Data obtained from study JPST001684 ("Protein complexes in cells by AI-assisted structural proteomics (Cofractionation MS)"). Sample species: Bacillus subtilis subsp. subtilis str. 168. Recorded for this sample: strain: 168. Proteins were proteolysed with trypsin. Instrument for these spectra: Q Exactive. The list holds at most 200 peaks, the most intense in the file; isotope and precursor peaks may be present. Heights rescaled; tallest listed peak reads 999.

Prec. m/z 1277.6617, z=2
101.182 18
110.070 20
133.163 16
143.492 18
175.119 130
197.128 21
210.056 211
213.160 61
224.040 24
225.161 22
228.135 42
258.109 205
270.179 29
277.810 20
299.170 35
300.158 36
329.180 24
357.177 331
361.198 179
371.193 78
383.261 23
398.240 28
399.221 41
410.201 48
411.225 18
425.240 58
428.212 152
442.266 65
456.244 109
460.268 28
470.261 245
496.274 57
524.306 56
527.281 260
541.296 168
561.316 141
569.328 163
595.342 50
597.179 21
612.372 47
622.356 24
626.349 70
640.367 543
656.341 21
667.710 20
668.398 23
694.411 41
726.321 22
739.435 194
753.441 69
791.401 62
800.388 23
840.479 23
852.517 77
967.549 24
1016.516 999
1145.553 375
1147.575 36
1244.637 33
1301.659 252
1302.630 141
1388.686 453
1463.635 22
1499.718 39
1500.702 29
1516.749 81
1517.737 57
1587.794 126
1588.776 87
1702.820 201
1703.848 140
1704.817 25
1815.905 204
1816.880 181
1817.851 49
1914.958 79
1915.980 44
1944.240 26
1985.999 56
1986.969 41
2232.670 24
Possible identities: unknown